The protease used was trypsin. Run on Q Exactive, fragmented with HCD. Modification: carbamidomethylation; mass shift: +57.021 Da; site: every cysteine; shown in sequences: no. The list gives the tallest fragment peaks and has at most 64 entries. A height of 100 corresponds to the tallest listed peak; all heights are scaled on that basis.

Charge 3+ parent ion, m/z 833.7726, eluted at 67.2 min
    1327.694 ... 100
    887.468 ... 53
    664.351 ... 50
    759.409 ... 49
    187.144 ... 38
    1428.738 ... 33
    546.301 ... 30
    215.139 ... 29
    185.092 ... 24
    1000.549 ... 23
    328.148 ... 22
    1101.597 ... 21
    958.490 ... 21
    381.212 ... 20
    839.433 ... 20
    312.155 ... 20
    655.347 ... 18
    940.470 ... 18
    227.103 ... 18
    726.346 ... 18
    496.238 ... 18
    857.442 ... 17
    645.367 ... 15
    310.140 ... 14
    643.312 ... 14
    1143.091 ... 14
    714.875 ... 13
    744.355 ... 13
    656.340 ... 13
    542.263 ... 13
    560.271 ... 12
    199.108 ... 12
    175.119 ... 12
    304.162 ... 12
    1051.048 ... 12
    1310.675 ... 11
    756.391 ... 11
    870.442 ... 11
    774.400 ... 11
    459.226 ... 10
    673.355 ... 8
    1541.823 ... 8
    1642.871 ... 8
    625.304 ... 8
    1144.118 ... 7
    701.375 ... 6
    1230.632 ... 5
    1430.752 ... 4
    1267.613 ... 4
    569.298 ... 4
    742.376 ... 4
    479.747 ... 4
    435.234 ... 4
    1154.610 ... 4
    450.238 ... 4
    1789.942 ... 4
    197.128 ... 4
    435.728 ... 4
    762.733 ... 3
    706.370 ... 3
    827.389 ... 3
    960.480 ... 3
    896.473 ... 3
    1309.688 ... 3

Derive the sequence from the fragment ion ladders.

The precursor m/z of 833.7726 at charge 3+ translates to a neutral mass of 2498.296 Da.

y fragments, read from the C-terminus, starting with one water and one proton (19.018):
y1 175.119: +156.101 = R
y2 304.162: +129.043 = E
y(n) 546.301: +242.139 = possibly E + L/I, or K + N (order not shown)
y(n) 645.367: +99.066 = V
y(n) 759.409: +114.042 = N
y(n) 887.468: +128.059 = Q
y(n) 1000.549: +113.081 = L/I
y(n) 1101.597: +101.048 = T
y(n) 1230.632: +129.035 = E
y(n) 1327.694: +97.062 = P
y(n) 1428.738: +101.044 = T
y(n) 1541.823: +113.085 = L/I
y(n) 1642.871: +101.048 = T
y(n) 1789.942: +147.071 = F
Remaining mass between the last y ion and MH+: 709.36 = a gap of unknown composition

b fragments, read from the N-terminus, starting with one proton (1.007):
b2 215.139: +214.132 = possibly L/I + T (order not shown)
b(n) 857.442: +642.303 = a gap of unknown composition
b(n) 958.490: +101.048 = T

From b 215.139, y 1789.942 and the neutral mass: 495.23 = a gap of unknown composition

Sequence with mass gaps: <214.132><495.23>FTLTPETLQNV<242.139>ER. Each L may be isoleucine.

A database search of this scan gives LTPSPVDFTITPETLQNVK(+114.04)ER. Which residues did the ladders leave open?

- LT: calculated 214.132, observed 214.132
- PSPVD: calculated 495.233, observed 495.23
- K(+114.04): calculated 242.138, observed 242.139
The whole peptide comes to 2498.302 Da, against 2498.296 measured.

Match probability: 99%
Matched peaks: 175.119 y1; 185.092 PS internal; 187.144 a2; 197.128 b2-H2O; 199.108 TP internal; 215.139 b2; 227.103 PE internal; 304.162 y2; 310.140 TPE-H2O internal; 312.155 PVD internal; 328.148 TPE internal; 381.212 b4-H2O; 435.234 y6-H2O++; 435.728 y6-NH3++; 459.226 PVDF internal; 496.238 PSPVD internal; 546.301 y3; 560.271 PVDFT internal; 643.312 PSPVDF internal; 645.367 y4; 655.347 y10-H2O++; 664.351 y10++; 673.355 PVDFTI internal; 706.370 y11-NH3++; 714.875 y11++; 742.376 y5-NH3; 759.409 y5; 839.433 b8-H2O; 857.442 b8; 870.442 y6-NH3; 887.468 y6; 940.470 b9-H2O; 958.490 b9; 1000.549 y7; 1051.048 y17++; 1101.597 y8; 1143.091 y19++; 1154.610 b11-H2O; 1230.632 y9; 1309.688 y10-H2O; 1310.675 y10-NH3; 1327.694 y10; 1428.738 y11; 1541.823 y12; 1642.871 y13; 1789.942 y14